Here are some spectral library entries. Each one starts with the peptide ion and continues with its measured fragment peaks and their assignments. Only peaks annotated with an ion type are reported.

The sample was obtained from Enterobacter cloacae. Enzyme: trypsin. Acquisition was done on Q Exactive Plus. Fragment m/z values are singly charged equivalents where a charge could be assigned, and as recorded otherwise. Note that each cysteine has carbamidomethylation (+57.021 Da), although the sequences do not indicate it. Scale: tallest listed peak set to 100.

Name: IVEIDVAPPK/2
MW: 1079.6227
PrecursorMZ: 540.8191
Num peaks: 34
84.0451 3 imm E-H2O
84.0815 8 imm K-NH3
86.0971 100 imm L/I
88.0399 2 imm D
102.0554 4 imm E
129.1024 8 y1-H2O
130.0867 4 y1-NH3
141.1025 1 int(AP-CO)
147.1129 10 y1
169.0971 2 int(AP)
185.1650 71 a2
195.1132 1 int(PP)
201.1233 4 int(VE-CO)
213.1599 28 b2
215.1391 3 int(EI-CO)
226.1556 1 y2-H2O
229.1180 5 int(VE)
243.1341 1 int(EI)
244.1655 10 y2
286.1405 1 int(DVA)
323.2077 4 y3-H2O
328.1845 1 int(IDV)
340.1516 2 int(EID-H2O)
341.2180 94 y3
358.1609 2 int(EID)
399.2239 1 int(IDVA)
412.2569 14 y4
457.2301 3 int(VEID)
511.3248 5 y5
626.3511 12 y6
739.4373 15 y7
850.4681 4 y8-H2O
868.4774 47 y8
967.5461 11 y9
Confidence in the match: firm

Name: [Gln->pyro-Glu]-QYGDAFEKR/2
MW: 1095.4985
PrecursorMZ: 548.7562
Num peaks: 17
120.0813 58 imm F
136.0762 38 imm Y
158.0924 12 y1-NH3
175.1195 94 y1
247.1078 39 a2
275.1032 36 b2
303.2143 44 y2
304.1319 9 a3
383.2025 9 y6^2
432.2577 29 y3
447.1532 48 b4
518.1935 15 b5
579.3289 50 y4
633.3357 9 y5-NH3
650.3627 100 y5
765.3906 10 y6
822.4162 27 y7
Confidence in the match: firm